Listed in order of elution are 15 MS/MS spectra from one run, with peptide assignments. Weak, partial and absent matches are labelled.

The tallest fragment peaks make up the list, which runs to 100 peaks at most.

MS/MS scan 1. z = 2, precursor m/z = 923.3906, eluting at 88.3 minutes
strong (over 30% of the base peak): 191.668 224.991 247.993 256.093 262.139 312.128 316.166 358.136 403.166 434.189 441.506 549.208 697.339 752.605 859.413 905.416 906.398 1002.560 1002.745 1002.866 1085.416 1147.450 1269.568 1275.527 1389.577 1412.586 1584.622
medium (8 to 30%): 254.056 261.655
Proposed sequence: GGDGAVNAEYEVIDGDDK plus a sodium ion in place of a proton (+21.982 Da), site not determined
Match confidence: tentative, 40%
Other candidates: something unlisted, tentative, 60%
Labelled peaks: 262.139 y2 | 358.136 b5 | 434.189 y4 | 549.208 y5 | 1085.416 b11 | 1275.527 y11 | 1389.577 y12 | 1412.586 b14 | 1584.622 b16

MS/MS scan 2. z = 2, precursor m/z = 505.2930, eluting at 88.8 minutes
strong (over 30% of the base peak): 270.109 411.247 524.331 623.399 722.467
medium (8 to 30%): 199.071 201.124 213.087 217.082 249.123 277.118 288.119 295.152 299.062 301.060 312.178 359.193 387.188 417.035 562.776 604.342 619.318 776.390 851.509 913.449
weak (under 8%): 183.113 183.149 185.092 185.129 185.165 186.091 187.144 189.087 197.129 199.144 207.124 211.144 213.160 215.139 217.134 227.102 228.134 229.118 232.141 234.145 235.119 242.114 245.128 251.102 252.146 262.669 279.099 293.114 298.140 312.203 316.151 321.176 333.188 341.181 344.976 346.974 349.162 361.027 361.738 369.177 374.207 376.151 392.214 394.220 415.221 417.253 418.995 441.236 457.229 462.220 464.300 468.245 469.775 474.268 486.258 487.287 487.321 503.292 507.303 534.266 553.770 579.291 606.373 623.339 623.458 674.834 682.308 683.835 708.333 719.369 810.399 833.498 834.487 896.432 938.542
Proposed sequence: ASEVVLVHR
Match confidence: firm, 99%
Error: -0.2 ppm
Intensity explained: 60%
Protein: Thioredoxin reductase (trxB, Q8KE48)
Order not fixed by the main ion series: H8-R9
Labelled peaks: 185.165 int. VL-CO | 189.087 int. SE-CO | 199.071 int. SE-H2O | 199.144 int. VV | 201.124 int. EV-CO | 213.160 int. VL | 217.082 int. SE | 229.118 int. EV | 262.669 y4^2 | 270.109 b3-H2O | 288.119 b3 | 295.152 y2-NH3 | 298.140 int. SEV-H2O | 312.178 y2 | 312.203 y5^2 | 316.151 int. SEV | 359.193 a4 | 361.738 y6^2 | 369.177 b4-H2O | 387.188 b4 | 394.220 y3-NH3 | 411.247 y3 | 415.221 int. SEVV | 417.253 y7-H2O^2 | 468.245 b5-H2O | 469.775 y8^2 | 486.258 b5 | 507.303 y4-NH3 | 524.331 y4 | 606.373 y5-NH3 | 623.399 y5 | 722.467 y6 | 833.498 y7-H2O | 834.487 y7-NH3 | 851.509 y7 | 938.542 y8

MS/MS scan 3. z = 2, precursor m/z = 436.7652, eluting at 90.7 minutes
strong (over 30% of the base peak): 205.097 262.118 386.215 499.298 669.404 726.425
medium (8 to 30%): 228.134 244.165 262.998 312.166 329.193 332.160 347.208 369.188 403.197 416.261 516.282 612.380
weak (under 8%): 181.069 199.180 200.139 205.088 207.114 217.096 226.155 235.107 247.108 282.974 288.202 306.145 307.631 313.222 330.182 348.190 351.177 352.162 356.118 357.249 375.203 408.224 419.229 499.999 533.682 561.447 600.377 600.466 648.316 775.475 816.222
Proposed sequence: PAYAILPK
Match confidence: firm, 98%
Error: -1.0 ppm
Intensity explained: 21%
Protein: Photosystem P840 reaction center, large subunit (CT2020, Q8KAY0)
Order not fixed by the main ion series: A2-Y3
Labelled peaks: 226.155 y2-H2O | 244.165 y2 | 332.160 b3 | 357.249 y3 | 375.203 a4 | 403.197 b4 | 516.282 b5 | 726.425 b7 | 775.475 y7

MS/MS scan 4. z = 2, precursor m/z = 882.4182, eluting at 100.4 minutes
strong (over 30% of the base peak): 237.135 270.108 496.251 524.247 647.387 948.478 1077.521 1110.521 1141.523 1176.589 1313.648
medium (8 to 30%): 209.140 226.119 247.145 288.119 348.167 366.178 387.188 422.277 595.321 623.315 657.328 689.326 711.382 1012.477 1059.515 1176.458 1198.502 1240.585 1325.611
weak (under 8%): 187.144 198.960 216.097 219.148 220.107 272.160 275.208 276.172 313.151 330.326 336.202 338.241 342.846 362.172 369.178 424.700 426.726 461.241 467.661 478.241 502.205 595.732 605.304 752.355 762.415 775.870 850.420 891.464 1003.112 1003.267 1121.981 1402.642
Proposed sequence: GTEVHVEGEDYLIM[Oxidation]R
Match confidence: firm, 99%
Error: +1.3 ppm
Intensity explained: 66%
Protein: Co-chaperonin GroES (groES, Q8KF03)
Order not fixed by the main ion series: G1-E3, G8-D10, Y11-R15
Labelled peaks: 270.108 b3-H2O | 288.119 b3 | 336.202 int. VHV | 348.167 int. EVH-H2O | 366.178 int. EVH | 369.178 b4-H2O | 387.188 b4 | 496.251 a5 | 524.247 b5 | 595.321 a6 | 605.304 b6-H2O | 623.315 b6 | 647.387 y5-CH4SO | 657.328 y11-CH4SO^2 | 689.326 y11^2 | 711.382 y5 | 752.355 b7 | 762.415 y6-CH4SO | 850.420 p-CH4SO^2 | 948.478 y8-CH4SO | 1012.477 y8 | 1077.521 y9-CH4SO | 1141.523 y9 | 1176.589 y10-CH4SO | 1198.502 b11-H2O | 1240.585 y10 | 1313.648 y11-CH4SO

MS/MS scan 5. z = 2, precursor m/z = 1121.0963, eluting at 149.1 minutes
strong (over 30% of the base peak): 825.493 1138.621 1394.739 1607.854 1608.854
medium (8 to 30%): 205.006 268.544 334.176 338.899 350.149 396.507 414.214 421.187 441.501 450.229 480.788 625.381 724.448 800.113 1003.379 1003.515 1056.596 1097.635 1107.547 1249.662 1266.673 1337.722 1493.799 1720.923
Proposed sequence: VAYWLNVGAQPTDTVHSLIR picked at isotope +1
Match confidence: firm, 99%
Intensity explained: 79%
Protein: Small ribosomal subunit protein bS16 (rpsP, Q8KD88)
Order not fixed by the main ion series: V1-Y3, P11-D13, H16-R20
Labelled peaks: 334.176 b3 | 350.149 int. YW | 414.214 int. WLN | 421.187 int. AYW | 625.381 y5 | 724.448 y6 | 825.493 y7 | 1138.621 y10 | 1249.662 y11-NH3 | 1266.673 y11 | 1337.722 y12 | 1394.739 y13 | 1493.799 y14 | 1607.854 y15 | 1608.854 y15 iso1 | 1720.923 y16

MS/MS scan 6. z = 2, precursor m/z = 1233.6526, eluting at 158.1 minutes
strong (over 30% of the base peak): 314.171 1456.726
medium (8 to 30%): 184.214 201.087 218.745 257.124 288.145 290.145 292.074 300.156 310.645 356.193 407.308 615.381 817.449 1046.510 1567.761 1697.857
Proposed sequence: AELVQQVIQPALENDSDVILDR picked at isotope +1
Match confidence: good, 90%
Intensity explained: 79%
Protein: Thymidylate kinase (tmk, Q8KCU7)
Order not fixed by the main ion series: A1-E2, V4-V7, I8-Q9, P10-E13, N14-D15, S16-D17, V18-L20, D21-R22
Labelled peaks: 201.087 b2 | 257.124 int. QQ | 290.145 y2 | 314.171 b3 | 356.193 int. VQQ | 615.381 y5 | 817.449 y7 | 1046.510 y9 | 1456.726 y13 | 1567.761 y14-NH3 | 1697.857 y15

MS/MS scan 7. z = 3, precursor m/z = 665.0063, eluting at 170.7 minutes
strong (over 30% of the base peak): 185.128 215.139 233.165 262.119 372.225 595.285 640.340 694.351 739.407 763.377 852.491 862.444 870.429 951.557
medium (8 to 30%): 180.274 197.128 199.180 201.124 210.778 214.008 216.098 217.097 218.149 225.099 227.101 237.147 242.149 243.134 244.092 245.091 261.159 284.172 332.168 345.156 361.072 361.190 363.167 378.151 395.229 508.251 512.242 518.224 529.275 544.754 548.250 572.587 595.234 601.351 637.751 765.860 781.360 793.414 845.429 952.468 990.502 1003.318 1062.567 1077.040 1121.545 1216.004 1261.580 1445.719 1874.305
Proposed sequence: FNTAISEM[Oxidation]MVLVNELHK picked at isotope +1
Match confidence: tentative, 55%
Other candidates: FNTAISEMM[Oxidation]VLVNELHK picked at isotope +1, tentative, 40%
Too few site-determining ions to place the modification firmly.
Protein: Leucine--tRNA ligase (leuS, Q8KBY2)
Labelled peaks, assuming the first: 245.091 b2-NH3 | 262.119 b2 | 284.172 y2 | 345.156 b3-H2O | 363.167 b3 | 378.151 int. M[Oxidation]MV | 529.275 b5-H2O | 640.340 y5 | 739.407 y6 | 763.377 b7 | 852.491 y7 | 951.557 y8 | 1445.719 y12

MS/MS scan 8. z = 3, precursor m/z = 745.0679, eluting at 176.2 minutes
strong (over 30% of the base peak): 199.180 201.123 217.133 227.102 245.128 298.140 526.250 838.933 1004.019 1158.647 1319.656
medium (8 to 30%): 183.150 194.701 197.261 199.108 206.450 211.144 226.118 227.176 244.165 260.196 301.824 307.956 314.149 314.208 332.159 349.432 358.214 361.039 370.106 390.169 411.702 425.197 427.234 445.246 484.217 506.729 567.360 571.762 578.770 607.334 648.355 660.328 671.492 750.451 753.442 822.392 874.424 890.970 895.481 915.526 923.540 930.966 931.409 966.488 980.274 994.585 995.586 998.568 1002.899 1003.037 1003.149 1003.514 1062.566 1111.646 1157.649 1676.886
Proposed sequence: ILPEAIDWHYAAVWGHLLK picked at isotope +1
Match confidence: good, 85%
Other candidates: something unlisted, speculative, 15%
Intensity explained: 24%
Protein: DegT/DnrJ/EryC1/StrS family protein (CT1151, Q8KDA3)
Order not fixed by the main ion series: P3-H9, A12-V13, G15-L17, L18-K19
Labelled peaks: 199.180 a2 | 227.176 b2 | 260.196 y2 | 567.360 y5 | 753.442 y6 | 923.540 y8 | 994.585 y9 | 995.586 y9 iso1 | 1003.514 y17^2 | 1004.019 y17^2 iso1 | 1157.649 y10 | 1158.647 y10 iso1

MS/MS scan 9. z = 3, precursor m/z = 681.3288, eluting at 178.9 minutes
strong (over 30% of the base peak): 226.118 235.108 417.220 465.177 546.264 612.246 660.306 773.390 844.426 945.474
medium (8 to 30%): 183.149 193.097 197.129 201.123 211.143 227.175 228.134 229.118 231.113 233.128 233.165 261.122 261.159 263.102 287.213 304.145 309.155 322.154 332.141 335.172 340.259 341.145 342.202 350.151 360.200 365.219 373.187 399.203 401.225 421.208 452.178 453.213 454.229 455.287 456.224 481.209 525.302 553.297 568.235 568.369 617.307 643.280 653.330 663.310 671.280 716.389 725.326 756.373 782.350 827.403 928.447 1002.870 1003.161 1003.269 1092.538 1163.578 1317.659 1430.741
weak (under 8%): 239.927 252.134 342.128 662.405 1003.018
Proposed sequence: DFW[Oxidation]FIGPAFTALNEGGQR
Match confidence: good, 90%
Error: -2.4 ppm
Intensity explained: 58%
Protein: Bacteriochlorophyll a protein (fmoA, Q46393)
Order not fixed by the main ion series: D1-F2, G16-R18
Labelled peaks: 226.118 int. GPA | 228.134 int. LN | 233.165 int. FI-CO | 235.108 a2 | 261.159 int. FI | 263.102 b2 | 322.154 int. FW[Oxidation]-CO | 350.151 int. FW[Oxidation] | 360.200 y3 | 373.187 int. GPAF | 417.220 y4 | 465.177 b3 | 546.264 y5 | 612.246 b4 | 643.280 y6-NH3 | 660.306 y6 | 725.326 b5 | 773.390 y7 | 782.350 b6 | 827.403 y8-NH3 | 844.426 y8 | 928.447 y9-NH3 | 945.474 y9 | 1092.538 y10 | 1163.578 y11 | 1317.659 y13 | 1430.741 y14

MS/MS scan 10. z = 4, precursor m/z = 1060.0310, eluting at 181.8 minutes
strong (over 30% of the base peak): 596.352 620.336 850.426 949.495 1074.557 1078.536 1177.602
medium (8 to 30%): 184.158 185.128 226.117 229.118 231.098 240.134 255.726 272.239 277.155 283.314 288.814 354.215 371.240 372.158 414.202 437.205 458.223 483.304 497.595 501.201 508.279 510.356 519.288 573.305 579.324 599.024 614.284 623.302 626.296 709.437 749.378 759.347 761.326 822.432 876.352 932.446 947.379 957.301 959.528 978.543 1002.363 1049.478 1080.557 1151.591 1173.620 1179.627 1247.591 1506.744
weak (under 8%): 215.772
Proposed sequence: YLAENGVNASVEFSWGATEVKPPELADAIVEVTETGSSLR picked at isotope +1
Match confidence: good, 90%
Intensity explained: 38%
Protein: ATP phosphoribosyltransferase (hisG, Q8KB10)
Order not fixed by the main ion series: Y1-L2, A3-A9, S10-E12, F13-I29, G36-R40
Labelled peaks: 277.155 b2 | 508.279 int. PPELA | 519.288 y5 | 620.336 y6 | 623.302 int. PPELAD | 749.378 y7 | 822.432 y16-NH3^2 | 850.426 y8 | 932.446 b9 | 949.495 y9 | 1078.536 y10 | 1177.602 y11 | 1247.591 b12

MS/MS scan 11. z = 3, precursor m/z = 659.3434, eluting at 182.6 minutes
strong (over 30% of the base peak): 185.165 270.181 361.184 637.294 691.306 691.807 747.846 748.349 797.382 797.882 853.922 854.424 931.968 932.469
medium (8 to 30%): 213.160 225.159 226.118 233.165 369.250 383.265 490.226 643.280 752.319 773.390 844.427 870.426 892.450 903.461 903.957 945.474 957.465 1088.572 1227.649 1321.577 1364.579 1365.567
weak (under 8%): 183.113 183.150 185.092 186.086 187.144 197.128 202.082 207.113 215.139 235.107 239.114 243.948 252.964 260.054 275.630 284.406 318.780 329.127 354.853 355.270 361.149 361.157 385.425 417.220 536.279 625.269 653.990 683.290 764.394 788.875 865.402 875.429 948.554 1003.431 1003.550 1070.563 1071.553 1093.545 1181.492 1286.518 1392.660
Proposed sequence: not identified

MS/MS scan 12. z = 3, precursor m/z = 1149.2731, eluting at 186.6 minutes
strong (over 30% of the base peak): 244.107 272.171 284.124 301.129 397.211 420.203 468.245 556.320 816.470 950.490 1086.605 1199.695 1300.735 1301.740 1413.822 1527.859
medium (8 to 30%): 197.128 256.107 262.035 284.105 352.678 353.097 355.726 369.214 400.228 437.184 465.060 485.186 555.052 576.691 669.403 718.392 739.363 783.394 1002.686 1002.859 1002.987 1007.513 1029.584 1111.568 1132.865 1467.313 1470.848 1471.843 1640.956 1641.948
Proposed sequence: WGGFPGEIAPVGVDKM[Oxidation]FLGGLTLGNVFIGVQPR picked at isotope +1
Match confidence: fair, 80%
Other candidates: WGGFP[Oxidation]GEIAPVGVDKMFLGGLTLGNVFIGVQPR picked at isotope +1, speculative, 15%
Too few site-determining ions to place the modification firmly.
Protein: magnesium chelatase (CT1955, H2VFJ5)
Labelled peaks, assuming the first: 197.128 int. PV | 244.107 b2 | 272.171 y2 | 284.124 int. PGE | 301.129 b3 | 397.211 int. PGEI | 400.228 y3 | 468.245 int. PGEIA | 556.320 y5 | 669.403 y6 | 816.470 y7 | 1029.584 y9 | 1086.605 y10 | 1111.568 b11 | 1199.695 y11 | 1300.735 y12 | 1301.740 y12 iso1 | 1413.822 y13 | 1470.848 y14 | 1471.843 y14 iso1 | 1527.859 y15 | 1640.956 y16 | 1641.948 y16 iso1

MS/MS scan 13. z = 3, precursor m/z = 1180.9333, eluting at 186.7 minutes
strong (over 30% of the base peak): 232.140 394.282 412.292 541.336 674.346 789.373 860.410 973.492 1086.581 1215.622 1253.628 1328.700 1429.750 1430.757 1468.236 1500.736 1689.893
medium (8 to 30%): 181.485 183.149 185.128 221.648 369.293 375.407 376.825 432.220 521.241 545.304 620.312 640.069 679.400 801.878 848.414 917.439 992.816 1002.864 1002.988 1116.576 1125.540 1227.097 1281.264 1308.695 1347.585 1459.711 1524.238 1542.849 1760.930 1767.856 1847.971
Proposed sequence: ALKVEPAVYHM[Oxidation]NEGHSAFLTLELLADELAEGR picked at isotope +1
Match confidence: good, 85%
Other candidates: ALKVEPAVYHM[Oxidation]N[Deamidated]EGHSAFLTLELLADELAEGR, speculative, 10%
A deamidated peptide is hard to tell from a heavier isotope of the unmodified one.
Intensity explained: 63%
Protein: Glycogen phosphorylase family protein (CT1596, Q8KC30)
Order not fixed by the main ion series: A1-L2, K3-V4, P6-H15, A29-E30, G31-R32
Labelled peaks, assuming the first: 185.128 b2 | 232.140 y2 | 394.282 b4-H2O | 412.292 b4 | 432.220 y4 | 541.336 b5 | 545.304 y5 | 674.346 y6 | 789.373 y7 | 860.410 y8 | 917.439 b17-NH3^2 | 973.492 y9 | 1086.581 y10 | 1215.622 y11 | 1328.700 y12 | 1429.750 y13 | 1430.757 y13 iso1 | 1542.849 y14 | 1689.893 y15 | 1760.930 y16 | 1847.971 y17

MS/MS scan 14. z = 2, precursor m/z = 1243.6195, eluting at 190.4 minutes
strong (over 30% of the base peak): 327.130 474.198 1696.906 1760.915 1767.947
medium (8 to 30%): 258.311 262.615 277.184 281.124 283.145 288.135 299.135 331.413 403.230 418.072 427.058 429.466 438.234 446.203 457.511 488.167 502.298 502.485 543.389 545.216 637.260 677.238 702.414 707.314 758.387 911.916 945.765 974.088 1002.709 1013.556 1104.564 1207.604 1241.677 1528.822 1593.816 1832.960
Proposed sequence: QGSAFYAPATSVVEM[Oxidation]VESIVLDR picked at isotope +1
Match confidence: tentative, 60%
Other candidates: something unlisted, tentative, 40%
Labelled peaks: 327.130 b4-NH3 | 403.230 y3 | 474.198 b5-NH3 | 502.298 y4 | 637.260 b6-NH3 | 702.414 y6 | 707.314 b7-H2O | 1013.556 y9-CH4SO | 1241.677 y11-CH4SO | 1528.822 y14-CH4SO | 1696.906 y16-CH4SO | 1760.915 y16 | 1767.947 y17-CH4SO

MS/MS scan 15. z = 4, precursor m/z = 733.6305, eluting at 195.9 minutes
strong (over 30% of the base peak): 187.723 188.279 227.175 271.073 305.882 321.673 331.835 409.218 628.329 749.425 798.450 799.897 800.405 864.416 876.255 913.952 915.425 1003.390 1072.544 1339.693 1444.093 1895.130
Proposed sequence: ILVYLPFEEVEDIDAFLRPFDAYR picked at isotope +1
Match confidence: good, 90%
Intensity explained: 43%
Protein: Glycosyltransferase (CT0344, Q8KFI2)
Order not fixed by the main ion series: V3-E9, D12-D14, A15-D21, A22-R24
Labelled peaks: 227.175 b2 | 409.218 y3 | 628.329 y10^2 | 799.897 y13^2 | 800.405 y13^2 iso1 | 864.416 y14^2 | 913.952 y15^2

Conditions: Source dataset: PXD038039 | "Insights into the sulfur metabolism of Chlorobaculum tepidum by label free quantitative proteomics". Species sampled: Chlorobaculum tepidum TLS. Sample conditions: material: whole cell lysate; time: 40 hours post incubation. Protease for the digest: trypsin. The data were collected using HCD fragmentation.